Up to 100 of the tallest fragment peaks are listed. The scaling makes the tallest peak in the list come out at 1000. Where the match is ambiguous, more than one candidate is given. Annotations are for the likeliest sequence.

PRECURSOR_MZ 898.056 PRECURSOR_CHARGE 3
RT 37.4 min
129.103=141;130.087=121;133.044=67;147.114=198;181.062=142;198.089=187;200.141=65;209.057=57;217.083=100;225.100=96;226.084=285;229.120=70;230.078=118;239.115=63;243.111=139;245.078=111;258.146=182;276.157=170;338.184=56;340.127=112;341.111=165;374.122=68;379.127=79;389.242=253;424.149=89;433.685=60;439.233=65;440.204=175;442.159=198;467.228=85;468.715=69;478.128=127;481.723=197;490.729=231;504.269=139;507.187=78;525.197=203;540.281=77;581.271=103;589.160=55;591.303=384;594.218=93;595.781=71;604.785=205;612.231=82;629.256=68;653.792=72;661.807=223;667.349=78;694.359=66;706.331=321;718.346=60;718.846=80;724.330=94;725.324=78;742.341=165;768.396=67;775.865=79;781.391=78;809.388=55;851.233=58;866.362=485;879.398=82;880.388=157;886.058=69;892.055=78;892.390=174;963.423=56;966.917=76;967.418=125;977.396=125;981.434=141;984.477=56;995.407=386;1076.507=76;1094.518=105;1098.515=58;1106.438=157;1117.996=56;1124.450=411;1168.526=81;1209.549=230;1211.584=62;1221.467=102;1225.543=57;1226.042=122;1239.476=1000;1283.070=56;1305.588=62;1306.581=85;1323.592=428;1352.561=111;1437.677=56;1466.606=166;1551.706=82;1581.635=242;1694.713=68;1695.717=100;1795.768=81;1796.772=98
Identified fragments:
y1-18: 129.10
y1-17: 130.09
imm C(cam): 133.04
y1: 147.11
internal-DT: 217.08
b2-18: 225.10
b2-17: 226.08
internal-ID: 229.12
internal-ND: 230.08
internal-HT: 239.12
b2: 243.11
internal-DE: 245.08
y2-18: 258.15
y2: 276.16
internal-SIH: 338.18
b3-18: 340.13
b3-17: 341.11
internal-DEE: 374.12
y3: 389.24
y7^2: 433.69
internal-TSIH: 439.23
b8-18^2: 440.20
b4-17: 442.16
internal-HTID: 467.23
internal-C[Carbamidomethyl]DSD: 478.13
b9-18^2: 490.73
y4: 504.27
y5: 591.30
b11-18^2: 604.79
b6-18: 629.26
b12-18^2: 661.81
y6: 706.33
b13-18^2: 718.35
b13-17^2: 718.85
b7-18: 742.34
b14-18^2: 775.87
y7: 866.36
b8-18: 879.40
b8-17: 880.39
precursor-18^3: 892.06
precursor-17^3: 892.39
y16^2: 966.92
y16^2 M+1: 967.42
y8-18: 977.40
b9-17: 981.43
y8: 995.41
b10-17: 1094.52
y9-18: 1106.44
y9: 1124.45
b11-17: 1209.55
y10-18: 1221.47
y21^2: 1225.54
y21^2 M+1: 1226.04
y10: 1239.48
b12-17: 1323.59
y11: 1352.56
y12: 1466.61
b14-17: 1551.71
y13: 1581.64
y14: 1694.71
y14 M+1: 1695.72
y15: 1795.77
y15 M+1: 1796.77
Putative peptide: QNDTTSIHTIDNIDEEC[Carbamidomethyl]DSDLEK
Probability correct: 99%
PTMs: carbamidomethylation on C17
Theoretical neutral mass: 2691.1454 Da
Explained intensity: 78%
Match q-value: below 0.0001
Taxon: Trichoplusia ni

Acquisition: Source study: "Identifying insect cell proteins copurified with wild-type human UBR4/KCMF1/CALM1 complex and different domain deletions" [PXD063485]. organism=Trichoplusia ni. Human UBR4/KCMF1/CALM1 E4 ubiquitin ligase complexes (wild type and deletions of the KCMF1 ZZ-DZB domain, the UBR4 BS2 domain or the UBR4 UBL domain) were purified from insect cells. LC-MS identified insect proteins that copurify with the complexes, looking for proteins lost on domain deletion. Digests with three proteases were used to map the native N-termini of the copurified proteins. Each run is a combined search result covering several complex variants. Recorded for this sample: strain: High Five cells; material: purified recombinant human UBR4/KCMF1/CALM1 complex with copurified insect proteins; extract: HisTrap affinity and size-exclusion purification. The digesting enzyme was trypsin. Fragment spectra were generated by HCD and measured on Orbitrap Exploris 480.